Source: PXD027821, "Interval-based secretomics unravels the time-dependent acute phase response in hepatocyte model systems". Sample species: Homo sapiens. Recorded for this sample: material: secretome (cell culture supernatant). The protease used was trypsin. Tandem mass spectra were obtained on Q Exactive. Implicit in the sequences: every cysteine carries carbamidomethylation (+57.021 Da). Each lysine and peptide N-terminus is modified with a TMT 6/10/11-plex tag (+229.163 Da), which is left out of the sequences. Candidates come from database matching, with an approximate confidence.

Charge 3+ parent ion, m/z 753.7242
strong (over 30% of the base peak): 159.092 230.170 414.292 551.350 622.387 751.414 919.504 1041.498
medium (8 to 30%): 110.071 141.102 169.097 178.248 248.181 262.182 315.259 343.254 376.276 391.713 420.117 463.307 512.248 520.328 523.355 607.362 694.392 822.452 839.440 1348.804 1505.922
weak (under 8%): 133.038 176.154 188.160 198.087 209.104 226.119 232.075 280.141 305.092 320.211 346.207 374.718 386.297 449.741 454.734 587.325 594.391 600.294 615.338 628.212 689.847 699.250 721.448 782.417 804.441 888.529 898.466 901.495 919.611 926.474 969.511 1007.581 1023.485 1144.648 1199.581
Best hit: LAHACGSDWIPAGSSGSK
Estimated confidence: 99%
Lower-ranked matches: none
Formula: C92[13C]8H157N25[15N]2O30S; Calculated mass: 2258.1519 Da; Precursor error: -0.5 ppm; Cleavages seen: 16 of 17; Protein match: Neurochondrin (NCDN, Q9UBB6); Precursor neutral mass: 2258.151 Da; Residues the ladder does not order: W9-I10
Matched peaks: 376.276: y(1), 463.307: y(2), 520.328: y(3), 607.362: y(4), 694.392: y(5), 751.414: y(6), 822.452: y(7), 919.504: y(8), 343.254: b(1), 414.292: b(2), 551.350: b(3), 622.387: b(4), 782.417: b(5), 391.713: b(5)++, 839.440: b(6), 926.474: b(7), 1041.498: b(8), 804.441: y(7)-H2O, 901.495: y(8)-H2O, 454.734: b(7)-H2O++, 1023.485: b(8)-H2O, 512.248: b(8)-H2O++, 315.259: a(1), 386.297: a(2), 523.355: a(3), 594.391: a(4), 141.102: internal-PA-CO, 169.097: internal-PA, 209.104: internal-AH, 226.119: internal-PAG, 232.075: internal-AC, 280.141: internal-AHA, 305.092: internal-CGS, 420.117: internal-CGSD, 110.071: H immonium, 159.092: W immonium, 230.170: intact tag